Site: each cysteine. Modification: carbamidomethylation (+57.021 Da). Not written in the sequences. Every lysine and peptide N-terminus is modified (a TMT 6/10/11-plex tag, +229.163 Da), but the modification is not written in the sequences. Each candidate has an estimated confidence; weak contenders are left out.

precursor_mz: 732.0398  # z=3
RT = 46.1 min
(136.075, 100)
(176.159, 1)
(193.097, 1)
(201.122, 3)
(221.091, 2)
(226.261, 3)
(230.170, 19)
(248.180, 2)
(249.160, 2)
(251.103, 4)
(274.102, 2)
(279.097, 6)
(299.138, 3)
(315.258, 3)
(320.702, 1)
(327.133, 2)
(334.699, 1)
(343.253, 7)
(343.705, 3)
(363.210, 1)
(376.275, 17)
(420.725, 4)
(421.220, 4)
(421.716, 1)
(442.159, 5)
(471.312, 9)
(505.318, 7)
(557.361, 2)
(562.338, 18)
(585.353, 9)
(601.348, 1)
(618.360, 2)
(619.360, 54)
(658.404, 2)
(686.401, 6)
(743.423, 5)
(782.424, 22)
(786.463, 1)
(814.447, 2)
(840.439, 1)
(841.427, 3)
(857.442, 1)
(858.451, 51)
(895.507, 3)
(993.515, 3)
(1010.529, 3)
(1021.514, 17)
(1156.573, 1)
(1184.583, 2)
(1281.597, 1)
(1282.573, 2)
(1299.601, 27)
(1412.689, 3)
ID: IQNTGDYYDLYGGEK (near certain)
Mods: only the fixed ones
Molecular formula: C93[13C]8H150N20[15N]2O32
Theoretical neutral mass: 2193.0996 Da
Mass error: -0.9 ppm
Intensity explained: 93%
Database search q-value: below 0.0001
Protein: Tyrosine-protein phosphatase non-receptor type 11 (PTPN11, Q06124)
Position in protein: 56-70
Taxon: Homo sapiens
Measured neutral mass: 2193.098 Da
Stretches of unproven order: none
Fragment assignments: imm(Y) = 136.075; y4 = 619.360; b6 = 858.451; b9 = 1299.601; y5 = 782.424; intact tag = 230.170; y3 = 562.338; y1 = 376.275; b7 = 1021.514; b2 = 471.312; b3 = 585.353; b1 = 343.253; y2 = 505.318; b4 = 686.401; DY internal = 279.097; b5 = 743.423; DYY internal = 442.159; DY-CO internal = 251.103; b6-NH3 = 841.427; YY-CO internal = 299.138; y7-NH3 = 993.515; y7 = 1010.529; y6 = 895.507; a1 = 315.258; b10 = 1412.689; YG internal = 221.091; TGD internal = 274.102; b8 = 1184.583; a4 = 658.404; b9-NH3 = 1282.573; YY internal = 327.133; a3 = 557.361; y8-NH3 = 1156.573; y4-H2O = 601.348; b6-H2O = 840.439; YG-CO internal = 193.097; b9-H2O = 1281.597

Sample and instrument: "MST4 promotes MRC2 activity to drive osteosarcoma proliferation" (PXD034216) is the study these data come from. This one is from Homo sapiens. Experimental condition: strain: SaOS-2; material: osteosarcoma cells; tmt mix: MST4 overexpression and empty vector control, three replicates each. The digestion used trypsin. Precursors were fragmented using HCD; instrument: Orbitrap Fusion.